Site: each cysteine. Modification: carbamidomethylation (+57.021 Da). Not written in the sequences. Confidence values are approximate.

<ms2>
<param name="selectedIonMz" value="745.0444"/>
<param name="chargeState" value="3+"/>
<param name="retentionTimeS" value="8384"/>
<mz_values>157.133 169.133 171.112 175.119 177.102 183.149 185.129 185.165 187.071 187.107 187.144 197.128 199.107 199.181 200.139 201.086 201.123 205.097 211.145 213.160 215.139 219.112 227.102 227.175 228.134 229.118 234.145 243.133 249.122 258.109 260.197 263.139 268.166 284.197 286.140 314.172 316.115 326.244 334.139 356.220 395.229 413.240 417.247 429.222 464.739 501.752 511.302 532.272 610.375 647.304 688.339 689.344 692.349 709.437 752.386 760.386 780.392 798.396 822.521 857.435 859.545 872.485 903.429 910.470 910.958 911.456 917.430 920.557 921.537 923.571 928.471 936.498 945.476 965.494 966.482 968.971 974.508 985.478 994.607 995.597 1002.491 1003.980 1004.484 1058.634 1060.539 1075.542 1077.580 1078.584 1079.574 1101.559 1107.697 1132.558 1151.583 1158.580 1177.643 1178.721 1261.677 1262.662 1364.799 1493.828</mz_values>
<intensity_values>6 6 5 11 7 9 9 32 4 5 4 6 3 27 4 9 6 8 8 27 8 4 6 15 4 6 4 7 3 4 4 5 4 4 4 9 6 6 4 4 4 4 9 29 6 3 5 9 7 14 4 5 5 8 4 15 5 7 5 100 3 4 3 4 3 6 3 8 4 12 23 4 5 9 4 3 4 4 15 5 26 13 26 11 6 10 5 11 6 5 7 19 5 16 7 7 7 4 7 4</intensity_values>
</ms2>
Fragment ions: 169.133 [a2] | 175.119 [y1] | 197.128 [b2] | 417.247 [y3] | 429.222 [y7^2+] | 464.739 [y8^2+] | 532.272 [y4] | 647.304 [y5] | 760.386 [y6] | 780.392 [b8-H2O] | 798.396 [b8] | 857.435 [y7] | 910.470 [y8-H2O] | 911.456 [y8-NH3] | 928.471 [y8] | 945.476 [b9] | 1002.491 [b10] | 1075.542 [y9] | 1101.559 [b11] | 1132.558 [y10] | 1158.580 [b12]
Likeliest peptide: VPLANDTSFGVGFAPLDDLER
ID confidence: almost certain
Intensity explained: 37%
Cleavages seen: 13 of 20
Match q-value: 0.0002
From protein: Probable S-adenosylmethionine synthase (mat, O67275)
Location: 154-174
Organism: Aquifex aeolicus
Precursor neutral mass: 2232.111 Da
Peptide ends: one end was not made by the enzyme
Order not shown by the fragments: V1-P2, L3-S8, L19-E20

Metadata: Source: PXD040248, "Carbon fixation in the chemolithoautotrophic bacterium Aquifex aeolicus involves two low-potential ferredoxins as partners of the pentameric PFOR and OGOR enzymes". Sample organism: Aquifex aeolicus. Conditions of this sample: strain: VF5; material: cells; medium: SME mineral medium with thiosulfate under H2/CO2; time: late exponential phase; extract: total protein extract (5% SDS), S-Trap digestion. Enzymatic digestion was performed using trypsin. Run on Q Exactive, fragmented with HCD.